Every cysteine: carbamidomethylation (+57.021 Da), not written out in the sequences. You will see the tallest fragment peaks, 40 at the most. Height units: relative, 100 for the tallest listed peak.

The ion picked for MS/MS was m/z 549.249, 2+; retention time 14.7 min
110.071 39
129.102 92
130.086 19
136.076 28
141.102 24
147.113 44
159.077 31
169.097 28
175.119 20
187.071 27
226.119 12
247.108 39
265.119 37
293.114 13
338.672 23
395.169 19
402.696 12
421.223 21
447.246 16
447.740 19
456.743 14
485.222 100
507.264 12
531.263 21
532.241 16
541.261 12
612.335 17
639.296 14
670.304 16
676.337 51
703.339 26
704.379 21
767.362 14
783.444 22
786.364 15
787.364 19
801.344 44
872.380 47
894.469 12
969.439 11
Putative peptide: GAPAMDSSYAK, 99%
PTMs: none; Bonds covered: 5 of 10; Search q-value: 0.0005; Protein: Myocardin-related transcription factor A (Mrtfa, Q8K4J6); Residues: 286-296; Measured neutral mass: 1096.483 Da
Ion assignments: 129.102 y1-H2O | 130.086 y1-NH3 | 136.076 imm(Y) | 147.113 y1 | 226.119 b3 | 485.222 y9++ | 670.304 y6 | 801.344 y7 | 872.380 y8 | 969.439 y9

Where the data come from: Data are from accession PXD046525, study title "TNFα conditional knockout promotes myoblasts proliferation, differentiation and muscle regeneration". This one is from Mus musculus. Digested with trypsin. Fragmentation: HCD; instrument: Orbitrap Exploris 480.